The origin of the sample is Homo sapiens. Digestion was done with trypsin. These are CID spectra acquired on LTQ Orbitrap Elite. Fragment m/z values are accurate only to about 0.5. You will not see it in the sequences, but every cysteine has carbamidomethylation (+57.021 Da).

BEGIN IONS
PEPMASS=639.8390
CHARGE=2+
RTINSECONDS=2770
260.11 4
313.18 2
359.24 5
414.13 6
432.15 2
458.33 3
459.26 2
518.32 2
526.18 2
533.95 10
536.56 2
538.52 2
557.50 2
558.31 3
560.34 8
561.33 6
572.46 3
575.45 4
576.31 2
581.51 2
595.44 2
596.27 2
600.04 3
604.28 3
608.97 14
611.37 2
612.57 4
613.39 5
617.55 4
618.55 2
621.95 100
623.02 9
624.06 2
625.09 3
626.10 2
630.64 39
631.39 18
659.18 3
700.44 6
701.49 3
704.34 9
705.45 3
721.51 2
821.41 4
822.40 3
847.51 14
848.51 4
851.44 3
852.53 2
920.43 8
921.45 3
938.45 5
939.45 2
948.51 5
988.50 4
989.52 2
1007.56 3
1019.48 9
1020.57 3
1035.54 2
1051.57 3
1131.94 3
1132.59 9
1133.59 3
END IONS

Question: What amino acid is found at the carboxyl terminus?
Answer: That is lysine (K).

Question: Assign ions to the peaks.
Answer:
260.11	y2+ +LK
359.24	y3+ +V
458.33	y4+ +V
700.44	y6+ +NQ
847.51	y7+ +F
948.51	y8+ +T
518.32	y9++ +S
575.45	y10++ +N
432.15	b4+
821.41	b7+ +FNQ
920.43	b8+ +V
1019.48	b9+ +V
1132.59	b10+ +L
414.13	b4-H2O+
630.64	parent-H2O++
701.49	y6+ isotope
822.40	b7+ isotope
848.51	y7+ isotope
921.45	b8+ isotope
1020.57	b9+ isotope
1133.59	b10+ isotope

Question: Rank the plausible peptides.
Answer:
* [Formyl]-TNSTFNQVVLK 85%

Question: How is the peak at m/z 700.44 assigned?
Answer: m/z 700.44: y6+, the last 6 residues (NQVVLK), charge 1+.

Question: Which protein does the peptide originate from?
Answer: Large ribosomal subunit protein eL18 (RPL18, Q07020), residues 39 to 49.